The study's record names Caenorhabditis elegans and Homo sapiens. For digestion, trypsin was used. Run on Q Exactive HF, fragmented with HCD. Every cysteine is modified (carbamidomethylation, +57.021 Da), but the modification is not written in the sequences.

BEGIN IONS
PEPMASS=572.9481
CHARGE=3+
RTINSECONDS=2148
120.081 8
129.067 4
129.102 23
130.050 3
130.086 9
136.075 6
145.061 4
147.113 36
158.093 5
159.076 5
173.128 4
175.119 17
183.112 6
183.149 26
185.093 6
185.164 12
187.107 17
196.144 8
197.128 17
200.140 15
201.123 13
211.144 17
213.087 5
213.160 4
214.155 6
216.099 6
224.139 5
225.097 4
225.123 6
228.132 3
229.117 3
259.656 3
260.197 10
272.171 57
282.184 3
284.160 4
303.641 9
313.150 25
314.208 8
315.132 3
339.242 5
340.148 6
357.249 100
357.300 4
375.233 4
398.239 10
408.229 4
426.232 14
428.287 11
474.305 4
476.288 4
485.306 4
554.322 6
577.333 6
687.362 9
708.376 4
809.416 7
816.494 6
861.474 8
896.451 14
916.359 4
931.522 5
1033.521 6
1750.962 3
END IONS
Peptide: QLDAGAQHSTMTSTLR 0.90
Modified residues: none; Calculated mass: 1715.8261 Da; Bonds covered: 7 of 15; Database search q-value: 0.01; Species: Homo sapiens; Precursor neutral mass: 1715.822 Da; Order not shown by the fragments: Q1-Q7, S13-L15
Fragment annotation: 175.12 -> y1 | 476.29 -> y4 | 577.33 -> y5 | 708.38 -> y6 | 809.42 -> y7 | 896.45 -> y8 | 1033.52 -> y9 | 158.09 -> y1-NH3 | 224.14 -> b2-H2O | 225.12 -> b2-NH3 | 340.15 -> b3-NH3 | 214.16 -> a2